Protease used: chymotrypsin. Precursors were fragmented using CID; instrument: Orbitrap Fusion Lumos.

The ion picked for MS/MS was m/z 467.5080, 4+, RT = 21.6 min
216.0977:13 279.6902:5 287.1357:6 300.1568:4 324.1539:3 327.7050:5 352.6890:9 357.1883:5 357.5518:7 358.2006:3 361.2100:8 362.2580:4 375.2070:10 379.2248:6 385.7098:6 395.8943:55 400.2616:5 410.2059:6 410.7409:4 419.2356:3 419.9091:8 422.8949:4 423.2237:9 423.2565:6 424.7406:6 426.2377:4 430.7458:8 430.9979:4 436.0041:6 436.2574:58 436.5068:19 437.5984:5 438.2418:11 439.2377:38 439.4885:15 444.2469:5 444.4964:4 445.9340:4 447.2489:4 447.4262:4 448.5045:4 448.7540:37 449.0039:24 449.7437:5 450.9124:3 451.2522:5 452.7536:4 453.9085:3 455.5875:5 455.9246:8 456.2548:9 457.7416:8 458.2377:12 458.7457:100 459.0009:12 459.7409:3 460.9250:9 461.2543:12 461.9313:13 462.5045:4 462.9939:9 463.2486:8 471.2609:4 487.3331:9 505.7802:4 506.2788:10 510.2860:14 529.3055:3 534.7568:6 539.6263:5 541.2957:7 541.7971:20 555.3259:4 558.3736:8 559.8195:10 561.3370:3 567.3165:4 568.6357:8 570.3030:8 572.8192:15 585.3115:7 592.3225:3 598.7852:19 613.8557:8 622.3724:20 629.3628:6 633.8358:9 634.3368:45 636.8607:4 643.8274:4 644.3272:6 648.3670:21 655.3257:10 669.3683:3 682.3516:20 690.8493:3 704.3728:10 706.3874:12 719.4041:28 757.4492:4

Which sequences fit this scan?
REAVPEDRDGALAKRAL [99%]

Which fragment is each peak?
y4 (487.3331), y5 +A (558.3736), y5^2 (279.6902), y8^2 +GAL (400.2616), y10^3 +RD (357.5518), y11^3 +D (395.8943), y13^2 +PE (706.3874), y13^3 (471.2609), b3 +REA (357.1883), b4 +V (456.2548), b6 +PE (682.3516), b9^2 +DRD (534.7568), b11^2 +GA (598.7852), b12^2 +L (655.3257), b13^2 +A (690.8493), b4-H2O (438.2418), parent-NH3^4 (463.2486), EAV internal (300.1568)

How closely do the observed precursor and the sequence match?
The theoretical m/z is 467.5091, which gives an error of -2.3 ppm.

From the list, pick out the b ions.
b3, b4, b6, b9, b11, b12 and b13.